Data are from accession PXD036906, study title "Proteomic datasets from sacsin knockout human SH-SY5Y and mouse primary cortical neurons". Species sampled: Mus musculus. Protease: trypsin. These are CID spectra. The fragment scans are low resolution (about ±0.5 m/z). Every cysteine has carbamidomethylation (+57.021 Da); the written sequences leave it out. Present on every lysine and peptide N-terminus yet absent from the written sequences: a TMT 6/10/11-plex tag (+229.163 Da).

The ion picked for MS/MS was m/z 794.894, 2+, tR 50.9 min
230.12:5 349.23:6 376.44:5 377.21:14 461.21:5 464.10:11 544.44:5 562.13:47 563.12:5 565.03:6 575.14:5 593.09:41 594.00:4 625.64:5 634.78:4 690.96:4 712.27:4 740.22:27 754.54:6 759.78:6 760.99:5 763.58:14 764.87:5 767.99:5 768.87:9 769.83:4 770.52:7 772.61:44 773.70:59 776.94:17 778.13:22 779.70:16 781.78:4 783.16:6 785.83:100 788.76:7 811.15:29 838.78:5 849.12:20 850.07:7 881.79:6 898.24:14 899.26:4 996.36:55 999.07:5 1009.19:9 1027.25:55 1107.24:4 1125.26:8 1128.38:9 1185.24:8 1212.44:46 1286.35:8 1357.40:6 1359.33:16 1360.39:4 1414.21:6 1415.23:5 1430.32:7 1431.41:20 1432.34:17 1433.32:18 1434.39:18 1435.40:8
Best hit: FSEFASETGTAGR
Estimated confidence: near certain, 99%
Modified residues: only the fixed ones
Elemental formula: C66[13C]4H106N17[15N]O24
Monoisotopic mass: 1587.7732 Da
Explained intensity: 61%
Backbone bonds with an ion: 11 of 12
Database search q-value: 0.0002
Protein match: Spectrin beta chain (Sptbn4, Q8VIE5)
Position in protein: 1765-1777
Observed mass: 1587.773 Da
Residues the ladder does not order: G12-R13
Assigned peaks:
461.21 → y5
562.13 → y6
778.13 → y8
849.12 → y9
996.36 → y10
1125.26 → y11
1212.44 → y12
377.21 → b1
464.10 → b2
593.09 → b3
740.22 → b4
811.15 → b5
898.24 → b6
1027.25 → b7
1128.38 → b8
1185.24 → b9
1286.35 → b10
1357.40 → b11
1107.24 → y11-18
575.14 → b3-18
1009.19 → b7-18
349.23 → a1
565.03 → a3
712.27 → a4
783.16 → a5
785.83 → prec-18^2
594.00 → b3 13C
850.07 → y9 13C
899.26 → b6 13C